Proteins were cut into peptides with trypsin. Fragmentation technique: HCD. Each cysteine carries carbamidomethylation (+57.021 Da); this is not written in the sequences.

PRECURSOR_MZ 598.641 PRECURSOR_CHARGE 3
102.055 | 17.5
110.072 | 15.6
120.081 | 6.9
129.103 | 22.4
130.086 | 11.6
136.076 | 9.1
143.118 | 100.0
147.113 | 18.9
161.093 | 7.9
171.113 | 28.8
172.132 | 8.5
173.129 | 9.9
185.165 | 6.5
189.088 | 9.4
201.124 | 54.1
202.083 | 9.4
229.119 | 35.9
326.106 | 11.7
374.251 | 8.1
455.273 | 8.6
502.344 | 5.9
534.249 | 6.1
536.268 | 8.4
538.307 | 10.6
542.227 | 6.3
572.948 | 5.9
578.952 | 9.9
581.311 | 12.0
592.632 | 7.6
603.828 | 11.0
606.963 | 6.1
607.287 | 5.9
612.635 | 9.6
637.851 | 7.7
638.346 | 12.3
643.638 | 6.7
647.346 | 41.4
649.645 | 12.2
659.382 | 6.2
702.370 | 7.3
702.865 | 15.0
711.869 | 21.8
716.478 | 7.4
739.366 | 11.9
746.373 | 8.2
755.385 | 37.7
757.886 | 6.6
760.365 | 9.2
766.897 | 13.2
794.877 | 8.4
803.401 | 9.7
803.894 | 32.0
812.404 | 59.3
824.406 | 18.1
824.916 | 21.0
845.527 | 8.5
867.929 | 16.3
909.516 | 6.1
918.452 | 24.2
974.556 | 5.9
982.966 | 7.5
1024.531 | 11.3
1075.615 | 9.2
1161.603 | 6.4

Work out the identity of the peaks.
102.055 (immonium E), 129.103 (y1-H2O), 130.086 (y1-NH3), 143.118 (a2), 147.113 (y1), 171.113 (b2), 201.124 (y2-NH3), 202.083 (NS internal), 374.251 (y3), 502.344 (y4), 538.307 (y9++), 592.632 (prec-H2O+++), 603.828 (y10++), 638.346 (y11-H2O++), 647.346 (y11++), 702.865 (y12-H2O++), 711.869 (y12++), 716.478 (y6), 746.373 (y13-H2O++), 755.385 (y13++), 803.401 (y14-H2O++), 803.894 (y14-NH3++), 812.404 (y14++), 824.406 (b15++), 845.527 (y7), 974.556 (y8), 1075.615 (y9)

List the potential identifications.
GLNSESMTEETLKRAK
Certainty: 0.99